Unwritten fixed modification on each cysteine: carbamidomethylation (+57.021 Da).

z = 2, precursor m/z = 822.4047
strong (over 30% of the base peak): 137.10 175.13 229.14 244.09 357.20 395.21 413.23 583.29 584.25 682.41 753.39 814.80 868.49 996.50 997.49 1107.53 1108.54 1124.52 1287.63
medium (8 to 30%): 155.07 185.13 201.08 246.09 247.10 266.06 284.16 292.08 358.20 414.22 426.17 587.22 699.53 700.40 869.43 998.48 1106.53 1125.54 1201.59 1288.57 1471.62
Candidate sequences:
* IDQYQGADAVGLEEK[Label:13C(6)15N(2)], probability 99%
PTMs: a heavy SILAC label on K15
Molecular formula: C64[13C]6H110N16[15N]2O27
Bonds covered: 11 of 14
Species: Homo sapiens
Precursor neutral mass: 1642.795 Da
Assigned peaks: y1 at 155.07; y2 at 284.16; y3 at 413.23; y5 at 583.29; y6 at 682.41; y7 at 753.39; y8 at 868.49; y10 at 996.50; y11 at 1124.52; y12 at 1287.63; b2 at 229.14; b3 at 357.20; y1-H2O at 137.10; y3-H2O at 395.21; y11-H2O at 1106.53; y11-NH3 at 1107.53; y13-H2O^2 at 699.53; b14-H2O at 1471.62; a2 at 201.08; b3 13C at 358.20; y5 13C at 584.25; y8 13C at 869.43; y10 13C at 997.49; y11-NH3 13C at 1108.54; y11 13C at 1125.54; y12 13C at 1288.57

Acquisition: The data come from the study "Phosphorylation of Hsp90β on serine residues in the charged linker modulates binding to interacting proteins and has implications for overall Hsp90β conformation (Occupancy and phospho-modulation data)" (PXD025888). Material from Homo sapiens was analysed. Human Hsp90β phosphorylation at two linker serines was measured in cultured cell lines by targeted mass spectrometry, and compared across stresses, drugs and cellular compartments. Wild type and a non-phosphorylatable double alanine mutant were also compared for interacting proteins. Acquisition was done on Orbitrap Fusion. The fragment scans are low resolution (about ±0.5 m/z).